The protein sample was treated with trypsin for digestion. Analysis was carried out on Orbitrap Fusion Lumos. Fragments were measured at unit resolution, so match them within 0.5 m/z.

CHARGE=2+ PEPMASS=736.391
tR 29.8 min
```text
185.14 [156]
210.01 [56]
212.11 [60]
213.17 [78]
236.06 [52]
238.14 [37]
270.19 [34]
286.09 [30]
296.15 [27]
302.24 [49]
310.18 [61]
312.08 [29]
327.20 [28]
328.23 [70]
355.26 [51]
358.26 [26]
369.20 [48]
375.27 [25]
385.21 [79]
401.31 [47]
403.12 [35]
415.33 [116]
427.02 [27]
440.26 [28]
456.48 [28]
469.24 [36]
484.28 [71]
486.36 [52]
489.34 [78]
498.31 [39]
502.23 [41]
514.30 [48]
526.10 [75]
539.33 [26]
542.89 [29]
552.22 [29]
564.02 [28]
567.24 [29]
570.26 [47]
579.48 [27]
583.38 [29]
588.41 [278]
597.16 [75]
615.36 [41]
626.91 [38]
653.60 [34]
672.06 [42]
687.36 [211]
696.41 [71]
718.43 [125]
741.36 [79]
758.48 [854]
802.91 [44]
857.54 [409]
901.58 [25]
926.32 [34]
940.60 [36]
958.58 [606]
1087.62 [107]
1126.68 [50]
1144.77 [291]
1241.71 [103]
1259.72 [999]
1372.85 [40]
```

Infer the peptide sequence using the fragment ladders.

Neutral precursor mass: 1470.767 Da, from m/z 736.391 at charge 2+.

y ladder as read from the C-terminus, with water plus a proton (19.018) as the base:
y? 375.27: +356.25 = a stretch of undetermined residues
y? 489.34: +114.07 = N
y? 588.41: +99.07 = V
y? 687.36: +98.95 = V
y? 758.48: +71.12 = A
y? 857.54: +99.06 = V
y? 958.58: +101.04 = T
y? 1087.62: +129.04 = E
y? 1144.77: +57.15 = G
y? 1259.72: +114.95 = D
y? 1372.85: +113.13 = L/I
Whole peptide (MH+) minus the last y ion: 98.92 = V

b-ion series, N-terminus onward, starting at 1.007 (a proton):
b2 213.17: +212.16 = a gap, perhaps D + P, or L/I + V
b3 328.23: +115.06 = D
b4 385.21: +56.98 = G
b5 514.30: +129.09 = E
b6 615.36: +101.06 = T

Combined: VLDGETVAVVN[356.25]. These steps give only the mass of each gap. Any L could be I.

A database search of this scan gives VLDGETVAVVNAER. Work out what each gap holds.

AER weighs 356.181, for the gap of 356.25.
Peptide mass: 1470.768 Da (calculated).

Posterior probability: 0.99
Assigned peaks: 1259.72 is y12, 758.48 is y7, 958.58 is y9, 857.54 is y8, 1144.77 is y11, 588.41 is y5, 687.36 is y6, 185.14 is a2, 1087.62 is y10, 1241.71 is y12-H2O, 385.21 is b4, 741.36 is y7-NH3, 489.34 is y4, 213.17 is b2, 696.41 is b7-H2O, 328.23 is b3, 310.18 is b3-H2O, 486.36 is a5, 1126.68 is y11-H2O, 514.30 is b5, 570.26 is y5-H2O, 615.36 is b6, 1372.85 is y13, 940.60 is y9-H2O, 358.26 is y3-NH3, 375.27 is y3